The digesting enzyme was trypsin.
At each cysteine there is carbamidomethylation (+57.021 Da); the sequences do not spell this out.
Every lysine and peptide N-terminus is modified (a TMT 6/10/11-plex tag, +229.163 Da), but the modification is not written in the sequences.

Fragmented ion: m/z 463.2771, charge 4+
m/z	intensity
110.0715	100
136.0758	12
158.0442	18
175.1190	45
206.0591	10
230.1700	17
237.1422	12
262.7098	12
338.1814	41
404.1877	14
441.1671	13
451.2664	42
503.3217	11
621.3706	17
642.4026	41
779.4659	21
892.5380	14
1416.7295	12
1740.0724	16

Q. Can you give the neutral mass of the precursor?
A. Neutral mass = 4 × (m/z − 1.00728) = 1849.079 Da.

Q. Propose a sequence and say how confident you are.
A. LALDHLHSLGIIYR
Match probability: 0.99

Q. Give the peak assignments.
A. y1 (175.12) | y2 (338.18) | y3 (451.27) | y5 (621.37) | b4 (642.40) | b5 (779.47) | b6 (892.54) | immonium H (110.07) | immonium Y (136.08) | whole tag (230.17)

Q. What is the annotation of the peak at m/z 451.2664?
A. The ion at m/z 451.2664 is y3, corresponding to the last 3 residues (IYR), charge 1+.